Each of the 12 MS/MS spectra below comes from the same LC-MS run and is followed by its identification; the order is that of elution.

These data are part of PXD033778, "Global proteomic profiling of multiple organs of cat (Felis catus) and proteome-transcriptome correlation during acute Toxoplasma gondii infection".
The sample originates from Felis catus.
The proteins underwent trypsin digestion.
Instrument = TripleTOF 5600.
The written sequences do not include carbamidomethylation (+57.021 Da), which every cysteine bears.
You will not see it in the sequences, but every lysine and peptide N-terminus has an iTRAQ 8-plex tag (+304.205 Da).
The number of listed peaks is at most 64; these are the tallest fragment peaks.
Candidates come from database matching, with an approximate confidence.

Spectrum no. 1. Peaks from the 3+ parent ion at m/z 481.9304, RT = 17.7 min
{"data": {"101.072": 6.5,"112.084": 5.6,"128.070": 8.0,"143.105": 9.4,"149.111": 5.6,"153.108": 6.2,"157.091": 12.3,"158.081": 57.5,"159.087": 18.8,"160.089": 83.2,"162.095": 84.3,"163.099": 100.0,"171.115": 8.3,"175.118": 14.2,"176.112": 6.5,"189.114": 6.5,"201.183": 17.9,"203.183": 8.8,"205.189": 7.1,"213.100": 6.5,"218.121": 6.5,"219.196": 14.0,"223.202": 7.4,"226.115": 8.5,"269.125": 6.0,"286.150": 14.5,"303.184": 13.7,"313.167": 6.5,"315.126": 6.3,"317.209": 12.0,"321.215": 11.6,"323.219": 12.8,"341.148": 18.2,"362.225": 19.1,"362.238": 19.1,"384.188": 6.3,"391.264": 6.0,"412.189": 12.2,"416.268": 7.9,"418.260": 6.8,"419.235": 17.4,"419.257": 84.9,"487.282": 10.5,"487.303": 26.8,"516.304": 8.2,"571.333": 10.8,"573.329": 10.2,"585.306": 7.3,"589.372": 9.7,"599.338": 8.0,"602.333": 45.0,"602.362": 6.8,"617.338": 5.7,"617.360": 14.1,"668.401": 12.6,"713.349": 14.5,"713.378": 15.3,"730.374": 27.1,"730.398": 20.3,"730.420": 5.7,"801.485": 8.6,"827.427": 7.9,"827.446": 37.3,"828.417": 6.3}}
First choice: GGPTPQDAIQR
Confidence: 99%
Modifications: only the fixed ones; Monoisotopic mass: 1442.7784 Da; Intensity explained: 34%; Bonds covered: 10 of 10; Source protein: Charged multivesicular body protein 4B (CHMP4B, A0ABI8A9Z4); Location: 18-28
Marked peaks:
101.072: Q immonium
175.118: y1
286.150: y2-NH3
303.184: y2
341.148: internal PQD
362.238: b1
391.264: a2
416.268: y3
419.257: b2
487.303: y4
516.304: b3
585.306: y5-NH3
599.338: b4-H2O
602.333: y5
617.360: b4
713.349: y6-NH3
730.374: y6
827.446: y7

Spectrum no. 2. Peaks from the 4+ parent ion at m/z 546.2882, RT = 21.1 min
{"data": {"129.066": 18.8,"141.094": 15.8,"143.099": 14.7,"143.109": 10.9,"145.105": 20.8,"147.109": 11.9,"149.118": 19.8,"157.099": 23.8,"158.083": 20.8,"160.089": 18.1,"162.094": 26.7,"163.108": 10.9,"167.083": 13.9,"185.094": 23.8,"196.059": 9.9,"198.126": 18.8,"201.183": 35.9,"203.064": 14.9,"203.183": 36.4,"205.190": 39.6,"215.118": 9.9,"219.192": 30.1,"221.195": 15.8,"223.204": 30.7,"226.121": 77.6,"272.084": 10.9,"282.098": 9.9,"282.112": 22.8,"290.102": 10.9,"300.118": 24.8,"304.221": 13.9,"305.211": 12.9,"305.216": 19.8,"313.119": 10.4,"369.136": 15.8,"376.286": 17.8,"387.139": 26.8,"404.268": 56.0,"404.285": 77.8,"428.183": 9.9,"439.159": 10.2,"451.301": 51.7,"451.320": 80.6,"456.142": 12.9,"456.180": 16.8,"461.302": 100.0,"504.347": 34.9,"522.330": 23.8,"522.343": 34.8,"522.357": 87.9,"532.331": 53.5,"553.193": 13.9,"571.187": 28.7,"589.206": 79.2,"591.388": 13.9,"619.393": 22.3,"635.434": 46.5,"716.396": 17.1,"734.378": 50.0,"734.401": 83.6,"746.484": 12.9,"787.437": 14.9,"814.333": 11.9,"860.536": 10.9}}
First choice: VGASDPSDSSDPQIAK
Confidence: 99%
Modifications: only the fixed ones; Monoisotopic mass: 2181.1375 Da; Intensity explained: 41%; Bonds covered: 8 of 15; Source protein: Titin (TTN, A0ABI8A553); Location: 28306-28321
Marked peaks:
300.118: internal SDP
305.211: whole tag
376.286: a1
404.285: b1
451.320: y1
461.302: b2
504.347: a3
522.357: y2
532.331: b3
589.206: internal PSDSSD
635.434: y3
716.396: b5-H2O
734.401: b5
746.484: y4-NH3
860.536: y5

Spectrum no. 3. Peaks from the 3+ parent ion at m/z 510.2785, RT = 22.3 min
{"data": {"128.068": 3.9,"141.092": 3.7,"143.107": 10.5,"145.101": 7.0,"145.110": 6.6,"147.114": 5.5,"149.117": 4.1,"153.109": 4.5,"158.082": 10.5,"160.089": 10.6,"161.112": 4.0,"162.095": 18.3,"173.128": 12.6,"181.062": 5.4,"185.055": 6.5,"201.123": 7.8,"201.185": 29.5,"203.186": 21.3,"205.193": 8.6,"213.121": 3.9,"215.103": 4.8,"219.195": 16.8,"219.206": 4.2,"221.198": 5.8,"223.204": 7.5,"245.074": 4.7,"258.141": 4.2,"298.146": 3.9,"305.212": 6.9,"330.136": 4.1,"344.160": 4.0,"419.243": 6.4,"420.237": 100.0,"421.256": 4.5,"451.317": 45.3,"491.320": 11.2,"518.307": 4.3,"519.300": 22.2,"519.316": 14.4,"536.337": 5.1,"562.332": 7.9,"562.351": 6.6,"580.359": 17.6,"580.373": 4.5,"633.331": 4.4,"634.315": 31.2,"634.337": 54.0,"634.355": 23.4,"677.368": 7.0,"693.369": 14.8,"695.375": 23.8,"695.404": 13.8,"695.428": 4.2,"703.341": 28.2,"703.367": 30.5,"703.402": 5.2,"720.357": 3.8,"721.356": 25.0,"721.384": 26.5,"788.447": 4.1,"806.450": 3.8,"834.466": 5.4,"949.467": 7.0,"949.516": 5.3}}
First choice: DVDSLDEK
Confidence: 99%
Modifications: only the fixed ones; Monoisotopic mass: 1527.8242 Da; Intensity explained: 49%; Bonds covered: 7 of 7; Source protein: S100/CaBP-9k-type calcium binding subdomain domain-containing protein (FKBP1B, A0ABI7WVN8); Location: 181-188
Marked peaks:
173.128: internal SL-CO
201.123: internal SL
215.103: internal VD
245.074: internal DE
305.212: whole tag
420.237: b1
451.317: y1
491.320: a2
519.316: b2
562.351: y2-H2O
580.359: y2
634.337: b3
677.368: y3-H2O
693.369: a4
695.375: y3
703.367: b4-H2O
721.356: b4
806.450: a5
834.466: b5
949.467: b6

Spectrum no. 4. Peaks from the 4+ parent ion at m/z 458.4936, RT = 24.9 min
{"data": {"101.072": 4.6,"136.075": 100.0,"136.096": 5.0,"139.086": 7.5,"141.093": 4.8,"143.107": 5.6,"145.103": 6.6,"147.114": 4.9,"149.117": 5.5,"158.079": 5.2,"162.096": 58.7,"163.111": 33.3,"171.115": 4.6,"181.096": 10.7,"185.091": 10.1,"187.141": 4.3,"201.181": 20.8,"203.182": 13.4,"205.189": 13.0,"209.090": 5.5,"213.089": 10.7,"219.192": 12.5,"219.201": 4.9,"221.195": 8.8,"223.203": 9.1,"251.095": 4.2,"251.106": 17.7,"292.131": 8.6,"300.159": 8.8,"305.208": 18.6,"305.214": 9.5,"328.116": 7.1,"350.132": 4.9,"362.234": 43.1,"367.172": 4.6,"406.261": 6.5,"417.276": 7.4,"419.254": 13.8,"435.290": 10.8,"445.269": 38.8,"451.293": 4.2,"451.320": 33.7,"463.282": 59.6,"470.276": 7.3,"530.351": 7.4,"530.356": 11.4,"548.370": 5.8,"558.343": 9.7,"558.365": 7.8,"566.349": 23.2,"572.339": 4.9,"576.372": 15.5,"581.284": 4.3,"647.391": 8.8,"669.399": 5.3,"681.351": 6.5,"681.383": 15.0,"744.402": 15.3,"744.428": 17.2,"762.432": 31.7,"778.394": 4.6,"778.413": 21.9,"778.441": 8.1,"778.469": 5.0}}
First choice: GTIADYQPDDK
Confidence: 99%
Modifications: only the fixed ones; Monoisotopic mass: 1829.9621 Da; Intensity explained: 54%; Bonds covered: 9 of 10; Source protein: Plakophilin 2 (PKP2, A0ABI7ZDT9); Location: 549-559
Marked peaks:
101.072: Q immonium
136.075: Y immonium
185.091: internal PD-CO
213.089: internal PD
292.131: internal YQ
300.159: internal IAD
305.214: whole tag
328.116: internal PDD
362.234: b1
435.290: a2
445.269: b2-H2O
451.320: y1
463.282: b2
548.370: a3
558.365: b3-H2O
566.349: y2
576.372: b3
647.391: b4
681.383: y3
744.428: b5-H2O
762.432: b5
778.413: y4

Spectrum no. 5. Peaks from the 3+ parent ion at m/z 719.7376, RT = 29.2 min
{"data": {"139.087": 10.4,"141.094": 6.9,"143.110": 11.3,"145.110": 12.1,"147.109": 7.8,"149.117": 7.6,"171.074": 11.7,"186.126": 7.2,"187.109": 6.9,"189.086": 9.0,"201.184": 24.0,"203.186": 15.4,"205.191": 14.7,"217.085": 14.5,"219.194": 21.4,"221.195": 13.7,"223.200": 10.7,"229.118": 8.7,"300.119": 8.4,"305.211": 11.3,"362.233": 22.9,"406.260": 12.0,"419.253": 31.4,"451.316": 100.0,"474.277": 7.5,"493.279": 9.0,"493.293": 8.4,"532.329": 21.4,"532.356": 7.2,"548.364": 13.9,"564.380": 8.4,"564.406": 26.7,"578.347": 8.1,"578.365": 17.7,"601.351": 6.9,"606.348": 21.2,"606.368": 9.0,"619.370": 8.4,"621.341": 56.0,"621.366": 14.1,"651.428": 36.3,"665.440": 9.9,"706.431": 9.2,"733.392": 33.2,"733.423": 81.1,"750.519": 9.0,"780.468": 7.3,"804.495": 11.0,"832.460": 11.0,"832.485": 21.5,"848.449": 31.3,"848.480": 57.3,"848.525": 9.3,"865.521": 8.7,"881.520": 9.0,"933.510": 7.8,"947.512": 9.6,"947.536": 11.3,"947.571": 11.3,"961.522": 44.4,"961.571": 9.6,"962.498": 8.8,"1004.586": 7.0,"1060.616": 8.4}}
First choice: NLSNVEVSETDTIK
Confidence: 90%
Modifications: only the fixed ones; Monoisotopic mass: 2156.1786 Da; Intensity explained: 32%; Bonds covered: 10 of 13; Source protein: Titin (TTN, A0ABI8A553); Location: 14611-14624
Marked peaks:
305.211: whole tag
419.253: b1
451.316: y1
564.406: y2
601.351: b3-H2O
619.370: b3
665.440: y3
733.423: b4
780.468: y4
832.485: b5
881.520: y5
961.522: b6

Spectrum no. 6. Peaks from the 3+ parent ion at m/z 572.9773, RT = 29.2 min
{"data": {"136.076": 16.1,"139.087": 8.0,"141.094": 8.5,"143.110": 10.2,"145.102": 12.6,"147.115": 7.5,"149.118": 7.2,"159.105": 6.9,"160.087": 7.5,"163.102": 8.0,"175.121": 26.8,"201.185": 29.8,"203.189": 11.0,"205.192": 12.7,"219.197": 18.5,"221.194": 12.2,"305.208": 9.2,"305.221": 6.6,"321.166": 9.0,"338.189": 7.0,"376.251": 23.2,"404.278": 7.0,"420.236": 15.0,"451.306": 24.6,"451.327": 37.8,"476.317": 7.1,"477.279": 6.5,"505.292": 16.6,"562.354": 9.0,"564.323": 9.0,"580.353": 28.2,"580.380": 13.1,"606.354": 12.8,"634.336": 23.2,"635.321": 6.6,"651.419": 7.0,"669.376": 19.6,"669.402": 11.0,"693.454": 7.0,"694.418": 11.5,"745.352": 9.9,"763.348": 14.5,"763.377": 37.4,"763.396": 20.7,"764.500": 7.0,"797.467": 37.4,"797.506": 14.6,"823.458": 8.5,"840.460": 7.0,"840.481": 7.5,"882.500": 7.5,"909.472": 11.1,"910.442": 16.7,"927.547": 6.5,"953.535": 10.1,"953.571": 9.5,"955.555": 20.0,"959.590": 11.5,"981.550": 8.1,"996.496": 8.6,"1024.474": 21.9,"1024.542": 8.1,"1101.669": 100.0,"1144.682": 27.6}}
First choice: AEEEFNIEK
Confidence: 99%
Modifications: only the fixed ones; Monoisotopic mass: 1715.9191 Da; Intensity explained: 25%; Bonds covered: 8 of 8; Source protein: ATPase H+ transporting V1 subunit E1 (ATP6V1E1, A0ABI7Z0R8); Location: 34-42
Marked peaks:
376.251: b1
451.327: y1
505.292: b2
562.354: y2-H2O
580.353: y2
634.336: b3
693.454: y3
745.352: b4-H2O
763.377: b4
910.442: b5
996.496: a6
1024.474: b6

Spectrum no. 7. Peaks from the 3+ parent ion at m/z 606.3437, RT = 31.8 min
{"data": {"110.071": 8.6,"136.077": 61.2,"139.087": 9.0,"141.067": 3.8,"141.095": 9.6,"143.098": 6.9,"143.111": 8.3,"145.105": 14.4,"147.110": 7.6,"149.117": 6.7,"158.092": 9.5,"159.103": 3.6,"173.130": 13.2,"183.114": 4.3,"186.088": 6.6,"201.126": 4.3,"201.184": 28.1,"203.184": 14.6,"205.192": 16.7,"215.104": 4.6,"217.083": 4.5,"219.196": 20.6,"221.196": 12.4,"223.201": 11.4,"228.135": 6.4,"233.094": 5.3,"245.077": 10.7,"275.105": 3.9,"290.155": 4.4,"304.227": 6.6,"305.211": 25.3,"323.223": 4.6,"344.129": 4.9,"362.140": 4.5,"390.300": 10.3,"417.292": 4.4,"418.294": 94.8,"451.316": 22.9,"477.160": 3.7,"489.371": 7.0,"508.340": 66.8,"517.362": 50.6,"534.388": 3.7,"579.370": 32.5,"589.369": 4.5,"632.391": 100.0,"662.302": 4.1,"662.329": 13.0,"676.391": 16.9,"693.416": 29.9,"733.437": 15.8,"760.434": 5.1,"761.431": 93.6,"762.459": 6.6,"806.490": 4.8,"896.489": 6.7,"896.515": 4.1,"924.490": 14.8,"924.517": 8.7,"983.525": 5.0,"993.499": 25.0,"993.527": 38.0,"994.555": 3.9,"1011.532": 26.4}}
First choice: LVDEYSLNAGK
Confidence: 99%
Modifications: only the fixed ones; Monoisotopic mass: 1816.0192 Da; Intensity explained: 69%; Bonds covered: 10 of 10; Source protein: hexokinase (HK1, A0ABI7Y7U3); Location: 867-877
Marked peaks:
136.077: Y immonium
158.092: internal NA-CO
186.088: internal NA
215.104: internal VD
228.135: internal LN
245.077: internal DE
305.211: whole tag
390.300: a1
418.294: b1
451.316: y1
489.371: a2
508.340: y2
517.362: b2
579.370: y3
632.391: b3
676.391: y4-NH3
693.416: y4
733.437: a4
761.431: b4
806.490: y5
924.490: b5
983.525: a6
993.527: b6-H2O
1011.532: b6

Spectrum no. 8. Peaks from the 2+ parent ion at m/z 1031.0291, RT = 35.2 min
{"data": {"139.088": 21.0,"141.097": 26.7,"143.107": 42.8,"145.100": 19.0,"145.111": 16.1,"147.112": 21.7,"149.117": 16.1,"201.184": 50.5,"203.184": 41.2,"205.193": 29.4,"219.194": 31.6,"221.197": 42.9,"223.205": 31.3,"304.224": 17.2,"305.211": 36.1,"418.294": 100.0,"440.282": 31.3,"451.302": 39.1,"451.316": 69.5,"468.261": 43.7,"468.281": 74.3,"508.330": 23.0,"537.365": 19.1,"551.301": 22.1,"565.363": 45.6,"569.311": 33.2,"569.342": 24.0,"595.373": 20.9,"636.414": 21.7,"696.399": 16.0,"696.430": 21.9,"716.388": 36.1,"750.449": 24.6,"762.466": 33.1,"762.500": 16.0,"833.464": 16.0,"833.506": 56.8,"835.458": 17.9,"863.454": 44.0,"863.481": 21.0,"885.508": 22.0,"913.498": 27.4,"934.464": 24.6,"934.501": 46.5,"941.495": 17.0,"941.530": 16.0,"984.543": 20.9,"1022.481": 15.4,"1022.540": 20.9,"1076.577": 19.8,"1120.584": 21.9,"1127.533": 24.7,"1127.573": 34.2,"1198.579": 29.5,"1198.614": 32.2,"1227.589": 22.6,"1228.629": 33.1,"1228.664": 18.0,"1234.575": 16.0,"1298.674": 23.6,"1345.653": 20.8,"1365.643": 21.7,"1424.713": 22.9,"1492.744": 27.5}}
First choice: YTFFAGENMTSGK
Confidence: 99%
Modifications: only the fixed ones; Monoisotopic mass: 2060.0498 Da; Intensity explained: 31%; Bonds covered: 10 of 12; Source protein: Titin (TTN, A0ABI8A553); Location: 2593-2605
Marked peaks:
305.211: whole tag
440.282: a1
451.316: y1
468.281: b1
508.330: y2
595.373: y3
696.430: y4
716.388: b3
863.454: b4
934.501: b5
941.495: y6
1120.584: b7
1127.573: y8
1198.614: y9
1345.653: y10
1365.643: b9
1492.744: y11

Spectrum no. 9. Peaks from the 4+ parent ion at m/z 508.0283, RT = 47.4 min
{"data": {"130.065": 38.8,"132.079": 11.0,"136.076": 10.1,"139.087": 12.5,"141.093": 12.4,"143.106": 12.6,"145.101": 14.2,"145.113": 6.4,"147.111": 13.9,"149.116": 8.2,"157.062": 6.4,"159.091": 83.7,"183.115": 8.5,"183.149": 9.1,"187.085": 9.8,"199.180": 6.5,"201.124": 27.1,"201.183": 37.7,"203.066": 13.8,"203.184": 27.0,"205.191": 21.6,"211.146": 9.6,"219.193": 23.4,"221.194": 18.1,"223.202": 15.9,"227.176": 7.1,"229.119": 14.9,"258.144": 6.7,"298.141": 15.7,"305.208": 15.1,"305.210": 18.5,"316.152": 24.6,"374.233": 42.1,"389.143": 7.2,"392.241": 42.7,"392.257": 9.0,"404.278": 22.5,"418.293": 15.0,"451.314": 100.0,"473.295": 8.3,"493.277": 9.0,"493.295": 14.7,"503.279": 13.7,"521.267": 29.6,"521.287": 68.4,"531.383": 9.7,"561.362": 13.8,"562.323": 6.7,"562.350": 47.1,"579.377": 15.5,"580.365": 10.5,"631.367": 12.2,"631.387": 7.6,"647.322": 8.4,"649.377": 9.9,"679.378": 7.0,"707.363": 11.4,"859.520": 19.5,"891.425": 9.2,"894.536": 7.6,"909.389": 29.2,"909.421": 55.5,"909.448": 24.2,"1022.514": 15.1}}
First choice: SEWSDLLSDLQK
Confidence: 99%
Modifications: only the fixed ones; Monoisotopic mass: 2028.0989 Da; Intensity explained: 45%; Bonds covered: 8 of 11; Source protein: ATP-dependent 6-phosphofructokinase (PFKM, A0ABI8AH60); Location: 207-218
Marked peaks:
159.091: W immonium
298.141: internal SDL-H2O
305.210: whole tag
316.152: internal SDL
389.143: internal WSD
392.241: b1
451.314: y1
493.295: a2
503.279: b2-H2O
521.287: b2
561.362: y2-H2O
562.350: y2-NH3
579.377: y2
679.378: a3
707.363: b3
891.425: b5-H2O
894.536: y5
909.421: b5
1022.514: b6

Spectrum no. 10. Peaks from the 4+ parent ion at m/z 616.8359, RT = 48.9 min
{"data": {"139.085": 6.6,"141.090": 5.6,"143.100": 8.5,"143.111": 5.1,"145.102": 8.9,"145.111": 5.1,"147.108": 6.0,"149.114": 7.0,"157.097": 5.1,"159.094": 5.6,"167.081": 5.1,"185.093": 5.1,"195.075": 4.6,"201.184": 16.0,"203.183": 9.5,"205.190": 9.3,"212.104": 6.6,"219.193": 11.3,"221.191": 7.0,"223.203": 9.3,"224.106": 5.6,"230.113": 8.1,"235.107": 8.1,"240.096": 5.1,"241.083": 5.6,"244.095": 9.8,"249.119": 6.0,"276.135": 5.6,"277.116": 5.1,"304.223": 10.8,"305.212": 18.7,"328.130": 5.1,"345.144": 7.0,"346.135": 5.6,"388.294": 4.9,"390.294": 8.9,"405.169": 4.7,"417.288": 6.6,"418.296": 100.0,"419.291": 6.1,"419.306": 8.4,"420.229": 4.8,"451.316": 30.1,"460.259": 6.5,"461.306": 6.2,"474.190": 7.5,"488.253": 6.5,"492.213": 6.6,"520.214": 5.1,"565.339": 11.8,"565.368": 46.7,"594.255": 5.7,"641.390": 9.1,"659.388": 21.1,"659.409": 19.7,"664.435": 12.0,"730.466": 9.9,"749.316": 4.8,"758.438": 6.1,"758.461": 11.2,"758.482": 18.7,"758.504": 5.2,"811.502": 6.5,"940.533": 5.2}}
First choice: LPSGVFTQDFQEFVNK
Confidence: 99%
Modifications: only the fixed ones; Monoisotopic mass: 2463.3259 Da; Intensity explained: 43%; Bonds covered: 9 of 15; Source protein: Dual specificity mitogen-activated protein kinase kinase 2 (MAP2K2, A0ABI8AQM9); Location: 333-348
Marked peaks:
305.212: whole tag
345.144: internal TQD
418.296: b1
451.316: y1
488.253: y14++++
492.213: internal FTQD
565.368: y2
641.390: b4-H2O
659.409: b4
664.435: y3
758.482: b5
811.502: y4
940.533: y5

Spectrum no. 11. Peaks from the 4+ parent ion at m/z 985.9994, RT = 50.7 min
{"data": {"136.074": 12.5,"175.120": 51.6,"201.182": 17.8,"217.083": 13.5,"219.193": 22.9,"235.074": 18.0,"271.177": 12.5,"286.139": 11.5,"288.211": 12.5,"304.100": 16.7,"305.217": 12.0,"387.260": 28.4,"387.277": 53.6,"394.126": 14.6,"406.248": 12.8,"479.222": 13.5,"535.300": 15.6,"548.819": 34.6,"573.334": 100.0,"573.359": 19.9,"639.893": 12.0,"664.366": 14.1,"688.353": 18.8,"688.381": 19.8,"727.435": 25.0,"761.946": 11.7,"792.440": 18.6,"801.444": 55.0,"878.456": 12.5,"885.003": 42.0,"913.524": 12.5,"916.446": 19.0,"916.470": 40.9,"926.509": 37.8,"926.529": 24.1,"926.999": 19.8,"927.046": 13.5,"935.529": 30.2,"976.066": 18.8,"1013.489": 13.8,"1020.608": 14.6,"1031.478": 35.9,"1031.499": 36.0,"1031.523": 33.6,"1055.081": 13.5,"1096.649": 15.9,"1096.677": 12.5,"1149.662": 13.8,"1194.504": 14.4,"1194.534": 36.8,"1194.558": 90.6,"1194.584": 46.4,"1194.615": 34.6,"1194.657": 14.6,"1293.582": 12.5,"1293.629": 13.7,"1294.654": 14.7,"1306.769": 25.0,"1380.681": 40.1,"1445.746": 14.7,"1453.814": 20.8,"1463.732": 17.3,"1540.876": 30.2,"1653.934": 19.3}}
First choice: TEEKPIFSLDTVASAESM[Oxidation]SVYDDIDADVLR
Confidence: 99%
Modifications: oxidation on M18; Monoisotopic mass: 3939.9761 Da; Intensity explained: 57%; Bonds covered: 17 of 29; Source protein: ATP synthase subunit gamma (ATP5F1C, A0ABI7YGW2); Location: 198-227
Marked peaks:
136.074: Y immonium
175.120: y1
217.083: internal DT
235.074: internal SM[Oxidation]
271.177: y2-NH3
286.139: internal ADV
387.277: y3
394.126: internal YDD
535.300: b2
548.819: b4++
573.334: y5
688.353: y6
727.435: b7++
761.946: b8-H2O++
801.444: y7
885.003: b10++
916.470: y8
926.529: b11-H2O++
926.999: b11-NH3++
935.529: b11++
976.066: b12-H2O++
1013.489: y9-H2O
1031.499: y9
1055.081: b14-H2O++
1096.649: b4
1194.558: y10
1293.629: y11
1306.769: b6
1380.681: y12
1540.876: b8

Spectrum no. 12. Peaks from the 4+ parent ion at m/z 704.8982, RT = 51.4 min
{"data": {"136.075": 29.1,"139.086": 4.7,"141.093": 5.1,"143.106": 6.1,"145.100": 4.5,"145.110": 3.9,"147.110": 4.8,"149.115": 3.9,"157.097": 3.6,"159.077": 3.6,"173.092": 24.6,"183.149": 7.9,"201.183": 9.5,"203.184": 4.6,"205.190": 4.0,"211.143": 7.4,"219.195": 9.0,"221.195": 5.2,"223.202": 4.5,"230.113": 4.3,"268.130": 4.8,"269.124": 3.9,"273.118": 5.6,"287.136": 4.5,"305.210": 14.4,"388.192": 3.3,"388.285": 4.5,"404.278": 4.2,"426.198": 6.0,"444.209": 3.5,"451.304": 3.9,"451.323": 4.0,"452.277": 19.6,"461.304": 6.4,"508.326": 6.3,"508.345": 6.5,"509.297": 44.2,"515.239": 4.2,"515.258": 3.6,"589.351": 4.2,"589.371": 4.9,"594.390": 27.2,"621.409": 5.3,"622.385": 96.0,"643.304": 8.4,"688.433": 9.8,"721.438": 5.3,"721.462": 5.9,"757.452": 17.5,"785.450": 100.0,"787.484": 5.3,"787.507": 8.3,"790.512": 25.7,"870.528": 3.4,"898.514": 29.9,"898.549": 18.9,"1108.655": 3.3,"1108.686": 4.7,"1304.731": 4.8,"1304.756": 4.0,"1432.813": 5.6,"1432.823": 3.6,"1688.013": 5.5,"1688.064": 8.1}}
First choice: FGLYLPLFKPSTSAAQVTGGGP
Confidence: 90%
Modifications: only the fixed ones; Monoisotopic mass: 2815.5734 Da; Intensity explained: 63%; Bonds covered: 10 of 21; Source protein: EF-hand domain-containing protein (SLC25A13, A0ABI7WB65); Location: 670-691
Marked peaks:
136.075: Y immonium
159.077: internal SA
173.092: y2
183.149: internal LP-CO
211.143: internal LP
230.113: y3
269.124: y4-H2O
273.118: internal TGGG
287.136: y4
444.209: internal PSTSA
452.277: b1
509.297: b2
594.390: a3
622.385: b3
757.452: a4
785.450: b4
790.512: internal PLFK
898.549: b5
1108.686: b7
1688.064: b9